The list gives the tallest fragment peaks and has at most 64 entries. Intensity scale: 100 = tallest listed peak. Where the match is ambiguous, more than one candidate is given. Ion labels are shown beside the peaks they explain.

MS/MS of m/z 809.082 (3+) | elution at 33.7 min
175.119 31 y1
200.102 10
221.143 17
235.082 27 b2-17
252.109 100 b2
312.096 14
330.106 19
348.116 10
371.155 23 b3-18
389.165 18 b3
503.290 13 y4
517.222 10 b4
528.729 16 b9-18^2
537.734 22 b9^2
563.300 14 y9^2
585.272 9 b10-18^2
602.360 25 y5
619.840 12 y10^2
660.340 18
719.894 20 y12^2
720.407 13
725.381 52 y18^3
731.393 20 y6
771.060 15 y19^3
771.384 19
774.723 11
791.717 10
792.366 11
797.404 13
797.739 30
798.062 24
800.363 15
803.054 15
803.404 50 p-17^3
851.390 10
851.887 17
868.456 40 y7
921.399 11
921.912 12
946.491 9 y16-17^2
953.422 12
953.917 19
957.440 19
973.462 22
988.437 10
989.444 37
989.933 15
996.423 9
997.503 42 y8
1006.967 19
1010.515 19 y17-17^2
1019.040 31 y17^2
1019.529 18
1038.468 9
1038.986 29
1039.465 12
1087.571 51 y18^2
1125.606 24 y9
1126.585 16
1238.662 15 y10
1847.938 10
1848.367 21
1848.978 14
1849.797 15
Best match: NHHQQQVDSIIKEHEVSIQR, near certain
Molecular formula: C102H165N35O34; Calculated monoisotopic mass: 2424.2258 Da; Cleavages seen: 14 of 19; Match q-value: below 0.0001; From protein: Golgin subfamily A member 4 (GOLGA4, Q13439); Protein's organism: Homo sapiens; Measured neutral mass: 2424.224 Da; Order not shown by the fragments: Q5-D8, S17-Q19

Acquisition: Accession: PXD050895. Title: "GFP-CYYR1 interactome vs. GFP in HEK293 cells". In terms of species, the sample is from Homo sapiens. Sample conditions: strain: HEK293; material: cell lysate; extract: GFP-Trap affinity pull-down. The proteins underwent trypsin digestion. Instrument: Q Exactive HF-X, HCD.